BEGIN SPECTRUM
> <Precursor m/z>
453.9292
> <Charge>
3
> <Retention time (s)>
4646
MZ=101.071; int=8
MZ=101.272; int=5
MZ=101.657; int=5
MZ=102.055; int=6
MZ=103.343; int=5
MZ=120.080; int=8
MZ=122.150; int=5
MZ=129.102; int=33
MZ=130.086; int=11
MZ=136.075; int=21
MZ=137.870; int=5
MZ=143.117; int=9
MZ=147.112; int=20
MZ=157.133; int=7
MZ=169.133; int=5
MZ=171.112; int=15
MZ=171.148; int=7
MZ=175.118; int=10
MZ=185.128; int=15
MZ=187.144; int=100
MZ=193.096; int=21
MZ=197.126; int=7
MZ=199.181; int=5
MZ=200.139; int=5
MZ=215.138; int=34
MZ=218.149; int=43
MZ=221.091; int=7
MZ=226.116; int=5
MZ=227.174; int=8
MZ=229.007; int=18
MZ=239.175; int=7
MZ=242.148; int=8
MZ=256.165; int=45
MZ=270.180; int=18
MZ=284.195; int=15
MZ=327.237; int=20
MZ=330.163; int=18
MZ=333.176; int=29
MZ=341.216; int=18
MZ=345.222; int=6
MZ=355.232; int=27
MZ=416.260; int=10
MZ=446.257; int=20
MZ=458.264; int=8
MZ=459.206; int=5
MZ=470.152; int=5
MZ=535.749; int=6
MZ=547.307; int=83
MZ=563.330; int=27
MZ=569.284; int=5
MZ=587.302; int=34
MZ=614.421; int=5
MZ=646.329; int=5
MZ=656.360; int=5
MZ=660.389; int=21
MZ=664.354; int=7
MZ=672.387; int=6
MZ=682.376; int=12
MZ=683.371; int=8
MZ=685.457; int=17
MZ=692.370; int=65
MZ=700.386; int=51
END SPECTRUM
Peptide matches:
1. KTVEELITLDAK [firm]
PTMs: none; Calculated monoisotopic mass: 1358.7657 Da; Explained intensity: 38%; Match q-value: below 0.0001; Protein: Probable manganese-dependent inorganic pyrophosphatase (ppaC, A0ABM5M2X3); Residues whose order the peaks leave open: K1-E4
Fragment annotation:
mz,ion
147.112,y1
218.149,y2
333.176,y3
446.257,y4
547.307,y5
660.389,y6
458.264,b4
587.302,b5
700.386,b6
129.102,y1-H2O
130.086,y1-NH3
200.139,y2-H2O
682.376,b6-H2O
672.387,a6
330.163,internal-TVE
459.206,internal-TVEE
102.055,immonium E
Probable second peptide in the scan: TIEFAIGR (2+, m/z 453.76): y1 175.118, b2 215.138, y3 345.222, y4 416.260, y5 563.330, y6 692.370

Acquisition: Sample from Bacillus atrophaeus ATCC 9372. Sample conditions: strain: ATCC 9372; material: spores; extract: SDS-PAGE single band, trypsin digest. Digestion was done with trypsin. Mass spectrometer used: Q Exactive HF.